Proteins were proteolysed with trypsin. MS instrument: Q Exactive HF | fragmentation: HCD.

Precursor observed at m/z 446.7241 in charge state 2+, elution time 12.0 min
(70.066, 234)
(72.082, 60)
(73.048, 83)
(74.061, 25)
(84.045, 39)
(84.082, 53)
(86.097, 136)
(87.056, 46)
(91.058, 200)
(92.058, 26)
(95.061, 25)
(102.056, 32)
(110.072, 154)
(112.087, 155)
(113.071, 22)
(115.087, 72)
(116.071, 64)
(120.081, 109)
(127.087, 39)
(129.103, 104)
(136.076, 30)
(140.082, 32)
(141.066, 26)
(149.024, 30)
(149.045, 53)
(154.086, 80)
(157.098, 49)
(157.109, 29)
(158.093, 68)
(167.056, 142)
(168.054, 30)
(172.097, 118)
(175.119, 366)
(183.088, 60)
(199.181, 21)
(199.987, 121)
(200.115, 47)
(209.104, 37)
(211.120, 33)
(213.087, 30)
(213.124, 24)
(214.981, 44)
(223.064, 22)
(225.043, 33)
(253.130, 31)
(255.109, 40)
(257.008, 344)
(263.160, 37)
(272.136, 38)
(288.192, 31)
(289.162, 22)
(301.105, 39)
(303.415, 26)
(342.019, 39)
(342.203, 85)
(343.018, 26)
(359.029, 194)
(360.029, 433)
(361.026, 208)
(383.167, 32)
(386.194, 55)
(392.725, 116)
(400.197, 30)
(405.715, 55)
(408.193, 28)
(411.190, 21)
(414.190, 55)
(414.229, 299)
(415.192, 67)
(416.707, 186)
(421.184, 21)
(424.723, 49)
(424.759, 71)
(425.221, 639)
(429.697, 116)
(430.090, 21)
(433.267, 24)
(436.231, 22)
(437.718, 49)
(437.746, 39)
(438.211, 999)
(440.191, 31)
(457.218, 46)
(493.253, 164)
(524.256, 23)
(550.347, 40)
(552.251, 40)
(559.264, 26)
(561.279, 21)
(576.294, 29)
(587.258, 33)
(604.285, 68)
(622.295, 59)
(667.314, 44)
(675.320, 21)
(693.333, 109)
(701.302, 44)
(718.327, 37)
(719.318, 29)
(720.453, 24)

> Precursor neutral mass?
The expression (m/z − 1.00728) × 2 evaluates to 891.434 Da.

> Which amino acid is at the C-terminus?
Arginine, written R.

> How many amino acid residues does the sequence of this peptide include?
7 residues.

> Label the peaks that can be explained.
175.119 = y1, 289.162 = y2, 436.231 = y3, 493.253 = y4, 622.295 = y5, 693.333 = y6, 200.115 = b1, 400.197 = b3, 457.218 = b4, 604.285 = b5, 718.327 = b6, 157.109 = y1-H2O, 158.093 = y1-NH3, 272.136 = y2-NH3, 675.320 = y6-H2O, 383.167 = b3-NH3, 440.191 = b4-NH3, 587.258 = b5-NH3, 701.302 = b6-NH3, 576.294 = a5, 437.718 = parent-H2O^2, 438.211 = parent-NH3^2, 84.045 = imm(E-H2O), 87.056 = imm(N), 102.056 = imm(E), 112.087 = imm(R-NH3), 120.081 = imm(F)

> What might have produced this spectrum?
(carb)-RAEGFNR - probable, 85%